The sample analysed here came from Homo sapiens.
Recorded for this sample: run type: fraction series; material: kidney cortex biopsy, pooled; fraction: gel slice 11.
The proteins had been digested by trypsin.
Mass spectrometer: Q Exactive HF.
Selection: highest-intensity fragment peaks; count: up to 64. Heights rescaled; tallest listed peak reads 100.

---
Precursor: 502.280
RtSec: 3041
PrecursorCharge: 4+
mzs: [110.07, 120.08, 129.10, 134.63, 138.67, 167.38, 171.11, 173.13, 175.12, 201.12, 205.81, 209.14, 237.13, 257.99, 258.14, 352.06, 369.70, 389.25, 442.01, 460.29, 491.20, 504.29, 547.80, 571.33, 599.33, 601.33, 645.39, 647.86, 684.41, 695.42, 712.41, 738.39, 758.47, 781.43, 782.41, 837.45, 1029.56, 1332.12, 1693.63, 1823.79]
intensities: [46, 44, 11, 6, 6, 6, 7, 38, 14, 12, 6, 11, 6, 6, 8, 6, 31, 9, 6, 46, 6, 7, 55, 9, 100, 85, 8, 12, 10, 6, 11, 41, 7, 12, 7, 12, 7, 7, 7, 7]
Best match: RAGLGSGLSLSGLVHPELSR - highly likely, 90%
Formula: C86H148N28O27
Matched intensity: 70%
Bond coverage: 7 of 19
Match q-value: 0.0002
Order not fixed by the main ion series: R1-G7, S9-L10, S11-L13, P16-S19
Fragment annotation:
175.12,y1
601.33,y5
738.39,y6
369.70,y6++
837.45,y7
547.80,y10++
647.86,y12++
599.33,b7
712.41,b8
781.43,b9-H2O
782.41,b9-NH3
571.33,a7
684.41,a8
171.11,internal GL
173.13,internal LS-CO
201.12,internal LS
237.13,internal VH
258.14,internal LGS
110.07,immonium H